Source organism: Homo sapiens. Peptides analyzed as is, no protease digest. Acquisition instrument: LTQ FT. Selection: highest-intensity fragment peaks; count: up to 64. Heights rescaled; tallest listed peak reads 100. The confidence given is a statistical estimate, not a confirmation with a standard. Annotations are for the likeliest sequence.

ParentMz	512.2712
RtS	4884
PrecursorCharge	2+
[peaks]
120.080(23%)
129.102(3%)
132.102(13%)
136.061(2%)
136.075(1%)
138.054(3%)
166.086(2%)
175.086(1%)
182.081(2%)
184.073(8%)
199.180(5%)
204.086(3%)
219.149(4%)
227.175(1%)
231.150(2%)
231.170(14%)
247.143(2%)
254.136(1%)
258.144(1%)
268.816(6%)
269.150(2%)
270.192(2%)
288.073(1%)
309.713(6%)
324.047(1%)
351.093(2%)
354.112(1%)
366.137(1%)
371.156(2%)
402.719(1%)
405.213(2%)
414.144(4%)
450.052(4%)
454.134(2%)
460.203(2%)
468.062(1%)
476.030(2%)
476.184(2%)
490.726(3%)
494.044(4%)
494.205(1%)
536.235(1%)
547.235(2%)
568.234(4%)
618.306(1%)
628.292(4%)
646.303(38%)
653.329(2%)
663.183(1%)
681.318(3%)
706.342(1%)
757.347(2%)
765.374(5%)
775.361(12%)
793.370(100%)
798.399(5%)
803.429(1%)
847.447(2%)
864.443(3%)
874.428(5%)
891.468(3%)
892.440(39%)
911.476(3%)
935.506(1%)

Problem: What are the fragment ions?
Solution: [(120.080, "immonium F"), (132.102, "y1"), (219.149, "int. VF-CO"), (231.170, "y2"), (247.143, "int. VF"), (258.144, "b2"), (460.203, "b4"), (547.235, "b5"), (618.306, "a6"), (628.292, "b6-H2O"), (646.303, "b6"), (765.374, "a7"), (775.361, "b7-H2O"), (793.370, "b7"), (864.443, "a8"), (874.428, "b8-H2O"), (892.440, "b8")]

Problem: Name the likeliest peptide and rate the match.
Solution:
  KESDSVFVL [firm, 99%]